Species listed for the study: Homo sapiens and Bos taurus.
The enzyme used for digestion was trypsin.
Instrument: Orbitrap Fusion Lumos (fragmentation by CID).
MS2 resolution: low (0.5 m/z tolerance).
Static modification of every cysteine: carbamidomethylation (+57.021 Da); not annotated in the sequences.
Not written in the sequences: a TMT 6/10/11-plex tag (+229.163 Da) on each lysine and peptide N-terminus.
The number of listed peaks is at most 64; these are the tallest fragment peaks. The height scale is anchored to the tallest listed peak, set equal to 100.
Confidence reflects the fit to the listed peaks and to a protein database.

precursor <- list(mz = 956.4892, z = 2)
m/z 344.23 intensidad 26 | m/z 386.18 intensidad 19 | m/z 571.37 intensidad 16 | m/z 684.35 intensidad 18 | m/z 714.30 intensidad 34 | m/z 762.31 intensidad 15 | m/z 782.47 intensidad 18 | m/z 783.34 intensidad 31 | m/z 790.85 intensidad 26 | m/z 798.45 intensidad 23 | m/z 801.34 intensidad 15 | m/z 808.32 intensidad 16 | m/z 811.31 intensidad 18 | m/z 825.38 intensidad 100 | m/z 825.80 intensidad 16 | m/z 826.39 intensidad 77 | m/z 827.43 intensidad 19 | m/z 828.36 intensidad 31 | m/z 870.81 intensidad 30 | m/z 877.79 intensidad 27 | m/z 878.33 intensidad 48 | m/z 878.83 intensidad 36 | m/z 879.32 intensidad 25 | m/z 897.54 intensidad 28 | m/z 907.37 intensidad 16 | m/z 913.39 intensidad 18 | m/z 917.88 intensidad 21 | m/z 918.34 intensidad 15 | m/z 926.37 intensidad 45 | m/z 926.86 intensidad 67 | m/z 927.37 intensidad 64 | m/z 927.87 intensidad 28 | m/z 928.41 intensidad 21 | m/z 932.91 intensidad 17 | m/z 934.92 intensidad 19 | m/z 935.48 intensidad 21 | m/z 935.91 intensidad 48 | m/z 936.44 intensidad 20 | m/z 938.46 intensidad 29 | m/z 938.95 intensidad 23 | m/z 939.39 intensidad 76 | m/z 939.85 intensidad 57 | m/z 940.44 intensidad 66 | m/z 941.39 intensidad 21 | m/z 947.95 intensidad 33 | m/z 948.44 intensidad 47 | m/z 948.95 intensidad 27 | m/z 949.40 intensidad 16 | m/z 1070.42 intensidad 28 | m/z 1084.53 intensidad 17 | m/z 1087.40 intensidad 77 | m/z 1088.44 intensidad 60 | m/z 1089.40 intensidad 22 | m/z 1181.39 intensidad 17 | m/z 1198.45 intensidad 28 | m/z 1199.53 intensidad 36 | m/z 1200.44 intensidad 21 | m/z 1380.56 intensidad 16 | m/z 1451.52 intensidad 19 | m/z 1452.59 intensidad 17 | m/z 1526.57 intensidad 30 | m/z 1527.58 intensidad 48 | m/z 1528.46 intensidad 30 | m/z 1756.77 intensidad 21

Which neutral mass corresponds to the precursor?
Multiplying (m/z − 1.00728) by 2 gives a neutral mass of 1910.964 Da.

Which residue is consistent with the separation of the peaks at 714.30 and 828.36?
Between the peaks lies a gap of 114.06, matching asparagine (N), for which the residue mass is 114.04.

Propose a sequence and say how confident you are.
RFYEQMNGPVAGASR
Estimated probability: 99%

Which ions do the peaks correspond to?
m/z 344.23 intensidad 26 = ? | m/z 386.18 intensidad 19 = b1 | m/z 571.37 intensidad 16 = ? | m/z 684.35 intensidad 18 = ? | m/z 714.30 intensidad 34 = y8 | m/z 762.31 intensidad 15 = ? | m/z 782.47 intensidad 18 = ? | m/z 783.34 intensidad 31 = ? | m/z 790.85 intensidad 26 = ? | m/z 798.45 intensidad 23 = ? | m/z 801.34 intensidad 15 = ? | m/z 808.32 intensidad 16 = b4-NH3 | m/z 811.31 intensidad 18 = y9-NH3 | m/z 825.38 intensidad 100 = b4 | m/z 825.80 intensidad 16 = b13(2+) | m/z 826.39 intensidad 77 = ? | m/z 827.43 intensidad 19 = ? | m/z 828.36 intensidad 31 = y9 | m/z 870.81 intensidad 30 = ? | m/z 877.79 intensidad 27 = ? | m/z 878.33 intensidad 48 = ? | m/z 878.83 intensidad 36 = ? | m/z 879.32 intensidad 25 = ? | m/z 897.54 intensidad 28 = ? | m/z 907.37 intensidad 16 = ? | m/z 913.39 intensidad 18 = ? | m/z 917.88 intensidad 21 = ? | m/z 918.34 intensidad 15 = ? | m/z 926.37 intensidad 45 = ? | m/z 926.86 intensidad 67 = ? | m/z 927.37 intensidad 64 = ? | m/z 927.87 intensidad 28 = ? | m/z 928.41 intensidad 21 = ? | m/z 932.91 intensidad 17 = ? | m/z 934.92 intensidad 19 = ? | m/z 935.48 intensidad 21 = b5-H2O | m/z 935.91 intensidad 48 = ? | m/z 936.44 intensidad 20 = ? | m/z 938.46 intensidad 29 = ? | m/z 938.95 intensidad 23 = ? | m/z 939.39 intensidad 76 = ? | m/z 939.85 intensidad 57 = ? | m/z 940.44 intensidad 66 = ? | m/z 941.39 intensidad 21 = ? | m/z 947.95 intensidad 33 = ? | m/z 948.44 intensidad 47 = precursor-NH3(2+) | m/z 948.95 intensidad 27 = ? | m/z 949.40 intensidad 16 = ? | m/z 1070.42 intensidad 28 = y11-NH3 | m/z 1084.53 intensidad 17 = b6 | m/z 1087.40 intensidad 77 = y11 | m/z 1088.44 intensidad 60 = y11 isotope | m/z 1089.40 intensidad 22 = ? | m/z 1181.39 intensidad 17 = b7-NH3 | m/z 1198.45 intensidad 28 = b7 | m/z 1199.53 intensidad 36 = ? | m/z 1200.44 intensidad 21 = ? | m/z 1380.56 intensidad 16 = ? | m/z 1451.52 intensidad 19 = b10 | m/z 1452.59 intensidad 17 = b10 isotope | m/z 1526.57 intensidad 30 = y14 | m/z 1527.58 intensidad 48 = ? | m/z 1528.46 intensidad 30 = ? | m/z 1756.77 intensidad 21 = ?

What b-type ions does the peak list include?
b1, b4, b6, b7, b10 and b13.

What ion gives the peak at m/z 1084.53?
At m/z 1084.53: b6, corresponding to the first 6 residues (RFYEQM), charge 1+.

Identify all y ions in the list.
y8, y9, y11 and y14.

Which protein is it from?
Elongation factor 1-delta (EEF1D, P29692, Homo sapiens), residues 24 to 38.